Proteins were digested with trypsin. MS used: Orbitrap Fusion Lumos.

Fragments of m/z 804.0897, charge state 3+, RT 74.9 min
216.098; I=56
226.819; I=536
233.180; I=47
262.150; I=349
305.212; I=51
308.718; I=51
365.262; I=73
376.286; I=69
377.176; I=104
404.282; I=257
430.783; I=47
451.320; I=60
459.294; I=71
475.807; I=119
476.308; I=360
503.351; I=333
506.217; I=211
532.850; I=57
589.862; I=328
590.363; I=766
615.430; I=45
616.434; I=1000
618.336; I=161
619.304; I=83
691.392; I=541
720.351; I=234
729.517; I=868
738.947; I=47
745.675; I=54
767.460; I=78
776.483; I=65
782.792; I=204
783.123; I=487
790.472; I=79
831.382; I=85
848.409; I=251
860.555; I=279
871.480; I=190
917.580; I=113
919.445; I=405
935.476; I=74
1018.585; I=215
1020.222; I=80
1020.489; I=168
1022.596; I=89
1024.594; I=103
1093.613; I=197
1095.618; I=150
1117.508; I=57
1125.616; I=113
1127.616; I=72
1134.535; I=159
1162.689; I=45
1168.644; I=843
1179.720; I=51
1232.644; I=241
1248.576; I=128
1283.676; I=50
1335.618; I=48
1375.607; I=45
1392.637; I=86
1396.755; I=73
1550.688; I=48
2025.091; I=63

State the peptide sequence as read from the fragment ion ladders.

The neutral mass is 2409.247 Da for the 3+ precursor at m/z 804.0897.

In the y series, reading runs from the C-terminus and begins at water plus a proton (19.018):
y2 262.150: +243.132 = a gap that could be R + S
y3 377.176: +115.026 = D
y4 506.217: +129.041 = E
y5 619.304: +113.087 = L/I
y6 720.351: +101.047 = T
y7 848.409: +128.058 = Q
y8 919.445: +71.036 = A
y9 1020.489: +101.044 = T
y10 1134.535: +114.046 = N
y11 1248.576: +114.041 = N
y12 1335.618: +87.042 = S
y13 1392.637: +57.019 = G
y15 1550.688: +158.051 = a gap that could be A + S, or G + T
MH+ exceeds the last y ion by 859.57, corresponding to an unresolved gap

For the b series, read from the N-terminus and start from a proton (1.007):
b1 404.282: +403.275 = V with the terminal +304.21
b2 503.351: +99.069 = V
b3 616.434: +113.083 = L/I
b4 729.517: +113.083 = L/I
b5 860.555: +131.038 = M
b6 917.580: +57.025 = G
b(n) 1162.689: +245.109 = an unresolved gap

From b 917.580, y 1392.637 and the neutral mass: 101.04 = T

The steps fix [TMTpro]-VVLLMGTGSNNTAQTLED<243.132>, where a mass stands for residues that they leave open. L is written for L/I.

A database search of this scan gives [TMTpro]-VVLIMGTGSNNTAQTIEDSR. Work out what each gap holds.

SR weighs 243.133, for the gap of 243.132.
The whole peptide comes to 2409.249 Da, against 2409.247 measured.

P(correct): 99%
Fragment matches:
216.098 → internal NT
262.150 → y2
305.212 → whole tag
376.286 → a1
377.176 → y3
404.282 → b1
503.351 → b2
506.217 → y4
616.434 → b3
619.304 → y5
720.351 → y6
729.517 → b4
831.382 → y7-NH3
848.409 → y7
860.555 → b5
917.580 → b6
919.445 → y8
1020.489 → y9
1117.508 → y10-NH3
1134.535 → y10
1162.689 → b9
1248.576 → y11
1335.618 → y12
1375.607 → y13-NH3
1392.637 → y13
1550.688 → y15
Probably mixed in: [TMTpro]-K[TMTpro]VDIDPTVGLM[Oxidation]PFQAR/3 at m/z 804.46, with y5 618.336, y8 935.476, b5 1179.720, y11 1232.644